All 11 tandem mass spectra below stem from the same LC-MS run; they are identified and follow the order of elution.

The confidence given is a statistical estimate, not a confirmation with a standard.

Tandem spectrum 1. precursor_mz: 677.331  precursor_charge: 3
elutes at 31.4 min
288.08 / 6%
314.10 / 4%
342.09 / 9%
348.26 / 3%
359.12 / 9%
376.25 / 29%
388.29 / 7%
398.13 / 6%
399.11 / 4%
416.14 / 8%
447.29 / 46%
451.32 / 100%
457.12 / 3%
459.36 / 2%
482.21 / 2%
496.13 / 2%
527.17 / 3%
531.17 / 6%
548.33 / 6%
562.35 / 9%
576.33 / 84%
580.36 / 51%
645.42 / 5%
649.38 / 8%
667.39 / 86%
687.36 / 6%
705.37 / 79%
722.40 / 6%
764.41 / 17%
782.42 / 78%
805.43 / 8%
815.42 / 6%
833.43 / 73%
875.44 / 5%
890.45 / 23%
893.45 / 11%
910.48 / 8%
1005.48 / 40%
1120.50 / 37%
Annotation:
451.32 → y1
580.36 → y2
667.39 → y3
782.42 → y4
910.48 → y5
376.25 → b1
447.29 → b2
576.33 → b3
705.37 → b4
833.43 → b5
890.45 → b6
1005.48 → b7
1120.50 → b8
562.35 → y2-H2O
649.38 → y3-H2O
764.41 → y4-H2O
893.45 → y5-NH3
687.36 → b4-H2O
815.42 → b5-H2O
348.26 → a1
548.33 → a3
805.43 → a5
288.08 → internal GDD
359.12 → internal DDQ
Best match: [+304.2071]-AAEEQGDDQDSEK[+304.2071] (prob. 99%)
Elemental formula: C70[13C]14H134N18[15N]4O35

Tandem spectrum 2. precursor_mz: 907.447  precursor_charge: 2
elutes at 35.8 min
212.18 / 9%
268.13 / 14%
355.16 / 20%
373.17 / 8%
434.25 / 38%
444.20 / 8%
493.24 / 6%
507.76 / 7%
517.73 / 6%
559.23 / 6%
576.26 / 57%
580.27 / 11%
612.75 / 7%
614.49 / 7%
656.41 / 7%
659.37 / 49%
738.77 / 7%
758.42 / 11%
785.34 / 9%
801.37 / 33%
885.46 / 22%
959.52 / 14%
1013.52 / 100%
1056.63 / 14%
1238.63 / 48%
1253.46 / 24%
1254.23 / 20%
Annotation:
576.26 → y6
801.37 → y8
434.25 → b1
659.37 → b3
885.46 → b5
1013.52 → b6
1238.63 → b8
559.23 → y6-NH3
355.16 → internal QPE
373.17 → internal PSTS
444.20 → internal PSTSA
580.27 → internal PQPEQ
Best match: [+304.2071]-EPQPEQPQPSTSAN (prob. 90%)
Elemental formula: C70[13C]7H121N19[15N]2O29

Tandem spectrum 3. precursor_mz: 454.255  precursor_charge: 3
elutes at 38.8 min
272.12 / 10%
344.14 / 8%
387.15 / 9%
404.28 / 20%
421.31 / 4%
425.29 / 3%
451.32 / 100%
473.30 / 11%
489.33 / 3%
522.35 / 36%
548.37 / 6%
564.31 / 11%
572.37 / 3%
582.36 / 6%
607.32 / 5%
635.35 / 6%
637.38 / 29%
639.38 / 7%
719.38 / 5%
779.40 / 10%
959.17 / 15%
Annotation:
451.32 → y1
582.36 → y2
639.38 → y3
404.28 → b1
564.31 → b2
635.35 → b3
779.40 → b5
Best match: [+304.2071]-VC[+57.0215]ASGMK[+304.2071] (prob. 99%)
Elemental formula: C45[13C]14H103N11[15N]4O16S2

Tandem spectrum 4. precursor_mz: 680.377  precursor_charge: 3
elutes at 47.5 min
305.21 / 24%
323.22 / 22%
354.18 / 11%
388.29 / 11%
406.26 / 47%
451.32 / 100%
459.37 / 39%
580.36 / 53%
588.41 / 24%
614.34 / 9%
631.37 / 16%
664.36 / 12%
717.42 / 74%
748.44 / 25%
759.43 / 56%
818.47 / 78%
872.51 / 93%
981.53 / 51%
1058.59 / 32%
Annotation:
451.32 → y1
580.36 → y2
717.42 → y3
818.47 → y4
981.53 → y5
406.26 → b1
631.37 → b3
759.43 → b4
872.51 → b5
1058.59 → b6
614.34 → b3-NH3
354.18 → internal PQQ
305.21 → intact tag
Best match: [+304.2071]-TPQQLWYTHEK[+304.2071] (prob. 99%)
Elemental formula: C82[13C]14H145N19[15N]4O25

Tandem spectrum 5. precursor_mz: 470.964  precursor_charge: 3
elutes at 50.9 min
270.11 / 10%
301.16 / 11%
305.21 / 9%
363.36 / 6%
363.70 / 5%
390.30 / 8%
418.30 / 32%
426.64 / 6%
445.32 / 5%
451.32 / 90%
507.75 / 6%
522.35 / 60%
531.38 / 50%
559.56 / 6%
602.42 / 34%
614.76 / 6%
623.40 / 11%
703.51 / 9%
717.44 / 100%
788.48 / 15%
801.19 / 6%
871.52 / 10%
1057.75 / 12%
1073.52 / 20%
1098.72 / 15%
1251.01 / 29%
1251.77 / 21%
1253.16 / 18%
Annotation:
451.32 → y1
522.35 → y2
623.40 → y3
418.30 → b1
531.38 → b2
602.42 → b3
717.44 → b4
788.48 → b5
871.52 → b6-H2O
390.30 → a1
305.21 → intact tag
Best match: [+304.2071]-ILADATAK[+304.2071] (prob. 99%)
Elemental formula: C51[13C]14H113N11[15N]4O18

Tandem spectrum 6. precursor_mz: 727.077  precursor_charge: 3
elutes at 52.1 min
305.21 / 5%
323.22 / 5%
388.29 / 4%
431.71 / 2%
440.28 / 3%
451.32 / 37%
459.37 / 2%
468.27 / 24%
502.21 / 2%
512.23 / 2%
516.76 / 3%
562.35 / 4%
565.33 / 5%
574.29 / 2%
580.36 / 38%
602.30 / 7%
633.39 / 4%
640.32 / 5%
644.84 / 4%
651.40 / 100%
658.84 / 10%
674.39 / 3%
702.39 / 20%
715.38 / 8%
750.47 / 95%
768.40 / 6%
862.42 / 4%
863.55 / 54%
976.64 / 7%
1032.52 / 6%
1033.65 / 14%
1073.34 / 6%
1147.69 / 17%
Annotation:
451.32 → y1
580.36 → y2
651.40 → y3
750.47 → y4
863.55 → y5
976.64 → y6
1033.65 → y7
1147.69 → y8
468.27 → b1
565.33 → b2
702.39 → b3
862.42 → b4
431.71 → b4++
1032.52 → b6
516.76 → b6++
602.30 → b8++
658.84 → b9++
715.38 → b10++
562.35 → y2-H2O
633.39 → y3-H2O
440.28 → a1
674.39 → a3
305.21 → intact tag
Best match: [+304.2071]-YPHC[+57.0215]AVNGLLVAEK[+304.2071] (prob. 99%)
Elemental formula: C86[13C]14H161N21[15N]4O26S

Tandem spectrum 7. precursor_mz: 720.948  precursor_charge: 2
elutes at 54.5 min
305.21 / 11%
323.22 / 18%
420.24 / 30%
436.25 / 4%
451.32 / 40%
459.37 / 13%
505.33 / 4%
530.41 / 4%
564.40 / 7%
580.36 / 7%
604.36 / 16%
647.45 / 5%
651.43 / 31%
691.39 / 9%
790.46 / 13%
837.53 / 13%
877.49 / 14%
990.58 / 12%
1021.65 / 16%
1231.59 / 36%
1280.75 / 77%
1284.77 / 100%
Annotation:
451.32 → y1
564.40 → y2
651.43 → y3
837.53 → y5
1021.65 → y7
420.24 → b1
604.36 → b3
691.39 → b4
790.46 → b5
877.49 → b6
990.58 → b7
505.33 → a2
305.21 → intact tag
Best match: [+304.2071]-DLASVSLK[+304.2071] (prob. 99%)
Elemental formula: C52[13C]14H115N11[15N]4O19

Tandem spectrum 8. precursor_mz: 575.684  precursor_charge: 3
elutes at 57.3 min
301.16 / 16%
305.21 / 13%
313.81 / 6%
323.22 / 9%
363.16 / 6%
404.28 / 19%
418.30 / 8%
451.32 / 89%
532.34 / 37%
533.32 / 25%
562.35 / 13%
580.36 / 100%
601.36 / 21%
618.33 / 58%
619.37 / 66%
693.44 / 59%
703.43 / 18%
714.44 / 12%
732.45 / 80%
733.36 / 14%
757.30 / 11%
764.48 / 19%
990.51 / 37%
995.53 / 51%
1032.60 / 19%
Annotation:
451.32 → y1
580.36 → y2
693.44 → y3
764.48 → y4
404.28 → b1
532.34 → b2
619.37 → b3
732.45 → b4
1032.60 → b7
562.35 → y2-H2O
601.36 → b3-H2O
714.44 → b4-H2O
305.21 → intact tag
Best match: [+304.2071]-VQSLQTALEK[+304.2071] (prob. 99%)
Elemental formula: C64[13C]14H135N15[15N]4O23

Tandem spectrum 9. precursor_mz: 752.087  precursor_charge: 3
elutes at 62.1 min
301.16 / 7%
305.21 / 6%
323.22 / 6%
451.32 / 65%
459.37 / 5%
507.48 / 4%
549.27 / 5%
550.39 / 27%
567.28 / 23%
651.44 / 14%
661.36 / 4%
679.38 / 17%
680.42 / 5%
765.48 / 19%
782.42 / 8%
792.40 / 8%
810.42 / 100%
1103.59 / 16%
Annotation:
451.32 → y1
550.39 → y2
651.44 → y3
765.48 → y4
679.38 → b3
810.42 → b4
1103.59 → b7
661.36 → b3-H2O
792.40 → b4-H2O
782.42 → a4
567.28 → internal PPVGTD
305.21 → intact tag
Best match: [+304.2071]-LC[+57.0215]TMPPVGTDLNTVK[+304.2071] (prob. 99%)
Elemental formula: C86[13C]14H170N20[15N]4O29S2

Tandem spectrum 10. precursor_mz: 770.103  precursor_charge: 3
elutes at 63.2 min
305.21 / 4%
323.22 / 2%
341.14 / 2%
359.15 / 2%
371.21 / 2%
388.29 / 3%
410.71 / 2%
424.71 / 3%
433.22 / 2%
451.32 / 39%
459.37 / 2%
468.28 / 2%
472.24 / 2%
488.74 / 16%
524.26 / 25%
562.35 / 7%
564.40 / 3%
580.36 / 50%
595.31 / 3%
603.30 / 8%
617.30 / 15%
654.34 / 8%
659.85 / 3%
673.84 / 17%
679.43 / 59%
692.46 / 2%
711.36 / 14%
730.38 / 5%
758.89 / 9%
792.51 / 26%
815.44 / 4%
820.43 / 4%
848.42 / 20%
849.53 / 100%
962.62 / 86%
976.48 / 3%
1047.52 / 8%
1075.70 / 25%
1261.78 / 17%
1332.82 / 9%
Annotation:
451.32 → y1
580.36 → y2
679.43 → y3
792.51 → y4
849.53 → y5
962.62 → y6
1075.70 → y7
1261.78 → y8
1332.82 → y9
468.28 → b1
654.34 → b3
711.36 → b4
848.42 → b5
424.71 → b5++
976.48 → b6
488.74 → b6++
1047.52 → b7
524.26 → b7++
617.30 → b8++
673.84 → b9++
730.38 → b10++
758.89 → b11++
815.44 → b12++
562.35 → y2-H2O
820.43 → a5
371.21 → internal AWI
Best match: [+304.2071]-YGEGHQAWIIGIVEK[+304.2071] (prob. 99%)
Elemental formula: C95[13C]14H168N22[15N]4O28

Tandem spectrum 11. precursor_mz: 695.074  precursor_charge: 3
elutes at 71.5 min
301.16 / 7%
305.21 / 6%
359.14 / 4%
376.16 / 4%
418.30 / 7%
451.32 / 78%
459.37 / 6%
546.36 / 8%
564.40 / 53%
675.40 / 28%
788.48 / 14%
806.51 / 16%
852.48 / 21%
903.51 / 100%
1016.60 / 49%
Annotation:
451.32 → y1
564.40 → y2
806.51 → y4
418.30 → b1
546.36 → b2
675.40 → b3
788.48 → b4
903.51 → b5
1016.60 → b6
305.21 → intact tag
Best match: [+304.2071]-LQEIDIFNNQLK[+304.2071] (prob. 99%)
Elemental formula: C82[13C]14H157N19[15N]4O27

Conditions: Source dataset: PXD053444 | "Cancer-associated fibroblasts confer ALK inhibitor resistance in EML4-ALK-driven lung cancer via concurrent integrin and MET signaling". The sample derives from Homo sapiens. The study asks how cancer-associated fibroblasts make EML4-ALK-driven non-small cell lung cancer cells resistant to ALK kinase inhibitors. Cell-type-specific labelling with amino acid precursors (CTAP) was combined with TMTpro 16-plex expression proteomics to compare cancer cells in monoculture and in coculture with fibroblasts, treated with vehicle (DMSO) or an ALK inhibitor, with 4 replicates each. All runs here are high-pH fractions of one multiplexed pool. Conditions of this sample: run type: fraction series; extract: whole proteome (no phospho-enrichment); tmt channels: vehicle (DMSO) or ALK inhibitor (AL1), monoculture or coculture with fibroblasts, 4 replicates each; fraction: 19. The digesting enzyme was trypsin. Measured on Q Exactive.